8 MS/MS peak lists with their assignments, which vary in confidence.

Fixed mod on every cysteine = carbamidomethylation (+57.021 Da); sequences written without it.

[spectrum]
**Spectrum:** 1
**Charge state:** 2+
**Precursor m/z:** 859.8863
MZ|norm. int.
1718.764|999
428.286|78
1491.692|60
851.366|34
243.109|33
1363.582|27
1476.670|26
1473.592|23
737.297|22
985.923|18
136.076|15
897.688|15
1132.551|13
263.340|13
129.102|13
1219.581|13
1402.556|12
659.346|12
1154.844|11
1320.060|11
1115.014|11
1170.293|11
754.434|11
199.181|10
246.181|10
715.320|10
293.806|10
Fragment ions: y2 +VK at 246.181, y12 at 1363.582, y13 +L at 1476.670, b2 +NQ at 243.109, b12 at 1402.556, b13 +A at 1473.592, y1-H2O at 129.102, p-NH3 2+ at 851.366, p at 1718.764
Matches:
1) NQLEESEFTCAAAVK plus a sodium ion in place of a proton (+21.982 Da), site not determined (uncertain, 40%)
2) something unlisted (uncertain, 60%)
Precursor neutral mass: 1717.758 Da

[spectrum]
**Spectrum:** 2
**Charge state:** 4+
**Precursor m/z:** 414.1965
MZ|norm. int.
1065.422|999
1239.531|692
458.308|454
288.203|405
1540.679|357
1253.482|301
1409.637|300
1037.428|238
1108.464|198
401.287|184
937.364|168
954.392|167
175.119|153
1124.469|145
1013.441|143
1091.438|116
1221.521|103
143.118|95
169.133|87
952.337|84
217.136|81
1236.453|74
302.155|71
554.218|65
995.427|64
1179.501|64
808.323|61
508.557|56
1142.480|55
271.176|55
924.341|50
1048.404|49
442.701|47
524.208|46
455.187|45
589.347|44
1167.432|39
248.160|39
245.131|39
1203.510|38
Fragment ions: y1 +R at 175.119, y2 +L at 288.203, y3 +L at 401.287, y4 +G at 458.308, y5 +M at 589.347, y7 2+ +E(ca)Q at 442.701, y8 +E at 1013.441, y9 +E at 1142.480, y10 +P at 1239.531, y12 +GI at 1409.637, y13 +M at 1540.679, b2 +IM at 245.131, b3 +G at 302.155, b8 at 937.364, b9 +Q at 1065.422, b11 +MG at 1253.482, y2-NH3 at 271.176, y8-H2O at 995.427, y9-H2O at 1124.469, y10-H2O at 1221.521, b9-NH3 at 1048.404, b11-NH3 at 1236.453, a2 at 217.136, a9 at 1037.428
Matches:
1) IMGIPEEEQMGLLR + a calcium ion in place of two protons (+37.947 Da) (site open) (probable, 90%)
Species: Homo sapiens | Precursor neutral mass: 1652.757 Da

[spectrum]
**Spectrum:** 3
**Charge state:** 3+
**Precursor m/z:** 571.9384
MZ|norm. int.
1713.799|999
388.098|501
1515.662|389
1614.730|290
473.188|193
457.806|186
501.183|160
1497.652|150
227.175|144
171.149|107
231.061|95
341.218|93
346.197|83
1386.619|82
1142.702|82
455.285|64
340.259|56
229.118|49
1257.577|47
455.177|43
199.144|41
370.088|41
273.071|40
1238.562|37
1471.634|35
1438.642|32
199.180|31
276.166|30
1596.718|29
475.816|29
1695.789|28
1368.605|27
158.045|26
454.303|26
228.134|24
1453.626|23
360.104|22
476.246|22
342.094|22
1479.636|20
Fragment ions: y2 +TR at 276.166, y4 +AE at 476.246, y11 at 1257.577, y12 +E at 1386.619, y13 +E at 1515.662, y14 +V at 1614.730, b2 +VV at 199.144, b11 at 1238.562, b13 +AE at 1438.642, y12-H2O at 1368.605, y13-H2O at 1497.652, y14-H2O at 1596.718, a2 at 171.149, p at 1713.799
Matches:
1) VVEEAPSIFLDAETR plus a calcium ion in place of two protons (+37.947 Da), site not determined (uncertain, 40%)
2) something unlisted (uncertain, 60%)
Precursor neutral mass: 1712.793 Da

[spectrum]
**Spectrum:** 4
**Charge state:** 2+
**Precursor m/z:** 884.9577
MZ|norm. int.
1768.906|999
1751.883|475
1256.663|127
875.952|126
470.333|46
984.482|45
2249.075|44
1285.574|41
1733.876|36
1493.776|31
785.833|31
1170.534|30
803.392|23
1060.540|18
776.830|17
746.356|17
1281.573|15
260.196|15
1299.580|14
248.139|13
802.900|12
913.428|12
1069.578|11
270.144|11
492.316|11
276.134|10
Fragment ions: y2 +IK at 260.196, y4 +PI at 470.333, y14 at 1493.776, b2 +QF at 276.134, b11 at 1170.534, b12 +E at 1299.580, b12-H2O at 1281.573, b14-H2O 2+ at 746.356, b15-H2O 2+ at 802.900, b15-NH3 2+ at 803.392, a2 at 248.139, p-H2O 2+ at 875.952, p at 1768.906
Matches:
1) QFSSADEAALKEPIIK with a sodium ion in place of a proton (+21.982 Da) (unlocalised) (uncertain, 40%)
2) something unlisted (uncertain, 60%)
Precursor neutral mass: 1767.901 Da

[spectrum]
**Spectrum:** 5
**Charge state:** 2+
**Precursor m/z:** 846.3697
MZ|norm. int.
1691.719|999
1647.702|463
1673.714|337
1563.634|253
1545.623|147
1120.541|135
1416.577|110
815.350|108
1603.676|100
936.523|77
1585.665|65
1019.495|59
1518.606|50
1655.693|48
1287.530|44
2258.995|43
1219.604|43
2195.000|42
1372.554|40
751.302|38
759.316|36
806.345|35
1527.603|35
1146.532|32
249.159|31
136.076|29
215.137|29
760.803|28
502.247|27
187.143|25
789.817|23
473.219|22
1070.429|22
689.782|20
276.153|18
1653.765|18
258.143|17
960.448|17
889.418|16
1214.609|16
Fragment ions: y2 +EK at 276.153, y11 2+ at 689.782, y13 2+ +AE at 789.817, b10 at 1120.541, b11 +E(ca) at 1287.530, b12 +E at 1416.577, b13 +E at 1545.623, y2-H2O at 258.143, b13-H2O at 1527.603, p at 1691.719
Matches:
1) IAEFTTNLTEEEEK plus a calcium ion in place of two protons (+37.947 Da), site not determined (uncertain, 40%)
2) something unlisted (uncertain, 60%)
Precursor neutral mass: 1690.725 Da

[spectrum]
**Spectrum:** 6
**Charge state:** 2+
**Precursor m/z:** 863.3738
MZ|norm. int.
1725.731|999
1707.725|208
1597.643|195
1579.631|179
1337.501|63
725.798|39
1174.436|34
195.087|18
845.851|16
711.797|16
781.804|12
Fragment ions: b2 +GH at 195.087, b11 at 1174.436, b12 +Y at 1337.501, b13 2+ +I at 725.798, b14 +E at 1579.631, b14-NH3 2+ at 781.804, p at 1725.731
Matches:
1) GHENVEAAQAEYIEK + a calcium ion in place of two protons (+37.947 Da) (site open) (uncertain, 40%)
2) something unlisted (uncertain, 60%)
Precursor neutral mass: 1724.733 Da

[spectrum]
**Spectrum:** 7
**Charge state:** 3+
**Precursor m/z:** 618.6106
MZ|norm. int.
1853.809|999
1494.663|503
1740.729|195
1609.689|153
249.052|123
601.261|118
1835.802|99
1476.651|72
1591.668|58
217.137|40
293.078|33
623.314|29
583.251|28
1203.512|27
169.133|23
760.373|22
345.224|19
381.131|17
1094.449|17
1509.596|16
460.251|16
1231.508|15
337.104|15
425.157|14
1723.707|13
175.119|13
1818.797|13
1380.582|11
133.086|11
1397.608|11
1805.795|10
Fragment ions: -
Matches: unassigned
Precursor neutral mass: 1852.810 Da

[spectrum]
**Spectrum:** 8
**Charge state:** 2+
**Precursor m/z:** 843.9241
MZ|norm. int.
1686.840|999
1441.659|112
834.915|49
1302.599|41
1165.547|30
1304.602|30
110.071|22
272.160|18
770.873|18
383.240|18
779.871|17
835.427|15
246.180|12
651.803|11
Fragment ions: y2 +VK at 246.180, y3 +H at 383.240, y11 at 1165.547, y12 +H at 1302.599, y12 2+ at 651.803, b3 +TVA at 272.160, b13 at 1304.602, b14 +H at 1441.659, b15 2+ +V at 770.873, p-H2O 2+ at 834.915, p at 1686.840, immonium H at 110.071
Matches:
1) TVAIHSDVDASSVHVK plus a sodium ion in place of a proton (+21.982 Da), site not determined (uncertain, 40%)
2) something unlisted (uncertain, 60%)
Precursor neutral mass: 1685.834 Da

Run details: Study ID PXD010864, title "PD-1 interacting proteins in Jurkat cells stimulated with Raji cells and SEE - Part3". The sample analysed here came from Homo sapiens. Affinity purification-mass spectrometry of Twin-Strep-tagged PD-1 expressed in Jurkat T cells to define the PD-1 interactome after contact with Raji B cells, with or without PD-L1 and the superantigen SEE. Cells were lysed before or 2 and 5 min after contact, with untagged PD-1 Jurkat cells as specificity controls, in three biological replicates. The runs here are peak lists from data-dependent runs used for spectral library building. Enzyme used for proteolysis: trypsin. Data acquired on Orbitrap Fusion Lumos. Fragment m/z values are singly charged equivalents where a charge could be assigned, and as recorded otherwise.